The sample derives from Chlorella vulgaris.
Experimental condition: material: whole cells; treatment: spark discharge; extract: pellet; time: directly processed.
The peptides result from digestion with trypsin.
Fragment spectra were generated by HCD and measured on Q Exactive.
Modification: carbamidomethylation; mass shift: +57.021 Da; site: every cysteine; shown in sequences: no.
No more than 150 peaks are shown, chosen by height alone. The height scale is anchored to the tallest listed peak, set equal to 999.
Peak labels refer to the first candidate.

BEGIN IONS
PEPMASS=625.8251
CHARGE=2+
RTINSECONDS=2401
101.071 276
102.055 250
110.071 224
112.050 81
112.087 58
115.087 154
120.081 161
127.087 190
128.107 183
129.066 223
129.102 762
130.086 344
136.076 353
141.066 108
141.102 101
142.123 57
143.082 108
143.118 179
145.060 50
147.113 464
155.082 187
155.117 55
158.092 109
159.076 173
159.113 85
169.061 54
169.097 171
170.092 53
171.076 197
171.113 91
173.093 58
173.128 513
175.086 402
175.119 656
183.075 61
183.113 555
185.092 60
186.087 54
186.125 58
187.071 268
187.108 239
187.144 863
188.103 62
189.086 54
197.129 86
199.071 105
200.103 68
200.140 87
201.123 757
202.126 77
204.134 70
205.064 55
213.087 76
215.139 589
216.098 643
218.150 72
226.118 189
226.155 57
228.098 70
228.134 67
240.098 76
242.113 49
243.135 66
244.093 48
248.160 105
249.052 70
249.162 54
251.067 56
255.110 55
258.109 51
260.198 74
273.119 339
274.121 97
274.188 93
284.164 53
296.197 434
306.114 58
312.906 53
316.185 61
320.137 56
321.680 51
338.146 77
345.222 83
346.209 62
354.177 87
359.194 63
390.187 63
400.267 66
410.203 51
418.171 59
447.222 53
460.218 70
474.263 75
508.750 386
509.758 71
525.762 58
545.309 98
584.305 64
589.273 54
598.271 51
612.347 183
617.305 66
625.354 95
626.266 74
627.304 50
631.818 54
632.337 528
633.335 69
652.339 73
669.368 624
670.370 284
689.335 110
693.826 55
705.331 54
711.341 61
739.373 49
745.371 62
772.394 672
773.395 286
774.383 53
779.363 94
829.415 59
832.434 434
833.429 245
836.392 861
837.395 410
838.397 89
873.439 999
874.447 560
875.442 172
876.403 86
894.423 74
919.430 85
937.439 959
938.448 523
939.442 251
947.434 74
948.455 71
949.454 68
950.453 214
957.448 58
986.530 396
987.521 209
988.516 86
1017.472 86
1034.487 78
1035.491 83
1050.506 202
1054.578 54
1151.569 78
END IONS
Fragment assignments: 175.119 = y1 +R; 274.188 = y2 +V; 345.222 = y3 +A; 474.263 = y4 +E; 545.309 = y5 +A; 632.337 = y6 +S; 779.363 = y7 +M[Oxidation]; 390.187 = y7(2+); 836.392 = y8 +G; 937.439 = y9 +T; 1050.506 = y10 +I; 525.762 = y10(2+); 1151.569 = y11 +T; 201.123 = b2 +VT; 158.092 = y1-17; 772.394 = y8-64; 873.439 = y9-64; 919.430 = y9-18; 460.218 = y9-18(2+); 986.530 = y10-64; 183.113 = b2-18; 296.197 = b3-18; 173.128 = a2; 617.305 = prec-17(2+); 306.114 = internal-TGM[Oxidation]; 316.185 = internal-TIT; 102.055 = immonium E; 112.087 = immonium R-17; 202.126 = b2+i; 633.335 = y6+i; 773.395 = y8-64+i; 837.395 = y8+i; 838.397 = y8+2i; 874.447 = y9-64+i; 875.442 = y9-64+2i; 938.448 = y9+i
Likeliest peptide: VTITGM[Oxidation]SAEAVR - secure
Modifications: oxidation on M6
Monoisotopic mass: 1249.6336 Da
Explained intensity: 41%
Bond coverage: 11 of 11
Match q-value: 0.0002
Measured neutral mass: 1249.636 Da
Residues whose order the peaks leave open: none